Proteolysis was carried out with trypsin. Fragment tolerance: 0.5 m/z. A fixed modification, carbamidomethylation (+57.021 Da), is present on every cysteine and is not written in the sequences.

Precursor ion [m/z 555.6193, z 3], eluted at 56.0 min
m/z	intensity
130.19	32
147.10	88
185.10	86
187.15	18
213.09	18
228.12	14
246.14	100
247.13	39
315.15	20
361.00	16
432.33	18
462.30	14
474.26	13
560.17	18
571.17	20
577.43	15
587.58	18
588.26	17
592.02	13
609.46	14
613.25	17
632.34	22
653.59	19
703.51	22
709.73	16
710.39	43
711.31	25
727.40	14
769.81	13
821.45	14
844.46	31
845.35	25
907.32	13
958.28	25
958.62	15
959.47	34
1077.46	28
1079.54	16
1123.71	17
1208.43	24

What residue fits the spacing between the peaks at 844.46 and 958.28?
They sit 113.82 apart, and that matches asparagine (N) (residue mass 114.04).

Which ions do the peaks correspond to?
y(1) = 147.10, a(2) = 185.10, b(2) = 213.09, y(2)-H2O = 228.12, y(2) = 246.14, y(3) = 361.00, y(4) = 432.33, b(12) 3+ = 474.26, y(5) = 560.17, b(12) 2+ = 710.39, y(7) = 821.45, b(7) = 844.46, b(8) = 958.28

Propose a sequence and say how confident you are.
LVDRNMDNFKADVK
Certainty: 0.99